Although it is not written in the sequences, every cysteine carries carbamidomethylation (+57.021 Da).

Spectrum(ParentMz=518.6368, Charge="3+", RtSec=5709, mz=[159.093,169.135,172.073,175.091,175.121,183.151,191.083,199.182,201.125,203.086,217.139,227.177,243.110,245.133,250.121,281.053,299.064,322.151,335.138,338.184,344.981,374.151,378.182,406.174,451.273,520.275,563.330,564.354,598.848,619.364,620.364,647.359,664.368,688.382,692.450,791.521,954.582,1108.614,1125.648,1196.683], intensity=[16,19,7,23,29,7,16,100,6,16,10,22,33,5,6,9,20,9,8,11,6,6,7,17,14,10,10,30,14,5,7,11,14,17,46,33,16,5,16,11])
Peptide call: LIMAGNYVKIIYR - 50% / LIMAGNYVKLIYR - 50%
I/L variants: identical fragment masses.
Measured neutral mass: 1552.889 Da
Identified fragments (top candidate): internal GN (172.073) | internal MA-CO (175.091) | y1 (175.121) | a2 (199.182) | internal MA (203.086) | internal IM-CO (217.139) | b2 (227.177) | internal AGN (243.110) | internal IM (245.133) | internal GNY (335.138) | y2 (338.184) | internal MAGN (374.151) | internal AGNY (406.174) | y3 (451.273) | y9++ (563.330) | y4 (564.354) | y10++ (598.848) | y11++ (664.368) | y5 (692.450) | y6 (791.521) | y7 (954.582) | y9-NH3 (1108.614) | y9 (1125.648) | y10 (1196.683)

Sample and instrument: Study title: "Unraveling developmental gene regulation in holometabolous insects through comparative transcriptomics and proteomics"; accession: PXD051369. Species: Bombyx mori. Sample details: material: whole animal; time: egg, freshly laid (white); stage: egg. Proteolysis was carried out with trypsin. Instrument used: Orbitrap Exploris 480. Fragmentation used: HCD.